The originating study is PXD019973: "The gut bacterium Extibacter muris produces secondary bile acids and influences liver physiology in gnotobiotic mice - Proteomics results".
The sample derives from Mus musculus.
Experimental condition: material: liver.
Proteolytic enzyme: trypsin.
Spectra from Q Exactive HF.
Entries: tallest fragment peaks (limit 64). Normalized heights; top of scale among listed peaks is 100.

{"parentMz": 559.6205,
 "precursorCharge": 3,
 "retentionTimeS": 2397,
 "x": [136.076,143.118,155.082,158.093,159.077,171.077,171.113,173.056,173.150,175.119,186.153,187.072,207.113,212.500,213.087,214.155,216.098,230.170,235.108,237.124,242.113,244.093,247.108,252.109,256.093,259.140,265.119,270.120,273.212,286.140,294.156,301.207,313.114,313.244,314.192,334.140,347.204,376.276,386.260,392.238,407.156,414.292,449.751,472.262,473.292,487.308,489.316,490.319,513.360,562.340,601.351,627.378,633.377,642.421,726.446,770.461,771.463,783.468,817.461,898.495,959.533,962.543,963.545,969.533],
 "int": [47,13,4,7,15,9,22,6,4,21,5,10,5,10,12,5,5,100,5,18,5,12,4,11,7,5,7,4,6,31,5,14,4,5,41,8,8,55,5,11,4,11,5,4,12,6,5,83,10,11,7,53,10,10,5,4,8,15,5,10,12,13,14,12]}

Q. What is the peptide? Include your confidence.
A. LGDASTYADGVHNK[+229.1629]
Est. probability: 0.99
Close rivals: none

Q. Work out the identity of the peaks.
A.
m/z 136.076: Imm-Y
m/z 143.118: a2
m/z 159.077: internal-AS
m/z 171.113: b2
m/z 173.056: internal-GD
m/z 187.072: internal-DA
m/z 207.113: internal-YA-CO
m/z 230.170: whole tag
m/z 235.108: internal-YA
m/z 237.124: internal-TY-CO
m/z 244.093: internal-GDA
m/z 247.108: internal-TY-H2O
m/z 252.109: internal-HN
m/z 265.119: internal-TY
m/z 286.140: b3
m/z 294.156: internal-GVH
m/z 314.192: y3++
m/z 376.276: y1
m/z 392.238: y5++
m/z 407.156: internal-YADG
m/z 449.751: y6++
m/z 473.292: y2-NH3
m/z 490.319: y2
m/z 627.378: y3
m/z 726.446: y4
m/z 783.468: y5
m/z 898.495: y6
m/z 969.533: y7